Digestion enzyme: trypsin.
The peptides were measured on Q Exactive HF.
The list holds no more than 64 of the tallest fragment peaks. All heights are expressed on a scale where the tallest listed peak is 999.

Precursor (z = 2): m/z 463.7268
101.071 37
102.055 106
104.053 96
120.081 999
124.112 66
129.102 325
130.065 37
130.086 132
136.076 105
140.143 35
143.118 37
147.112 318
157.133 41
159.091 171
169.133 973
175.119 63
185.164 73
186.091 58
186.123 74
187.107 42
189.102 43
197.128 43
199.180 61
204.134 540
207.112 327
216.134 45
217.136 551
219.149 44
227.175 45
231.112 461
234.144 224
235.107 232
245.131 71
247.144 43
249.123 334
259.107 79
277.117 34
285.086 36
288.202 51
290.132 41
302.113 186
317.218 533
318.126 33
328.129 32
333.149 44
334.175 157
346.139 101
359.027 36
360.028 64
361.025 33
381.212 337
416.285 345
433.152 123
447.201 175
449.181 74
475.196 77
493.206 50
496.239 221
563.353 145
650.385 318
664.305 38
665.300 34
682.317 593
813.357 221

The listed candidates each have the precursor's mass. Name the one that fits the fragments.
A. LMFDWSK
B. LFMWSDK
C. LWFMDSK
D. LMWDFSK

Option D. Ion types: b and y; matched: 5 for A, 3 for B, 3 for C and 7 for D.

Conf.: almost certain, 99%
Marked peaks: 104.053 -> immonium M; 120.081 -> immonium F; 129.102 -> y1-H2O+; 130.086 -> y1-NH3+; 147.112 -> y1+; 159.091 -> immonium W; 216.134 -> y2-H2O+; 217.136 -> a2+; 234.144 -> y2+; 245.131 -> b2+; 333.149 -> y5-NH3++; 381.212 -> y3+; 433.152 -> int MWD; 449.181 -> int WDF; 496.239 -> y4+; 664.305 -> y5-H2O+; 682.317 -> y5+; 813.357 -> y6+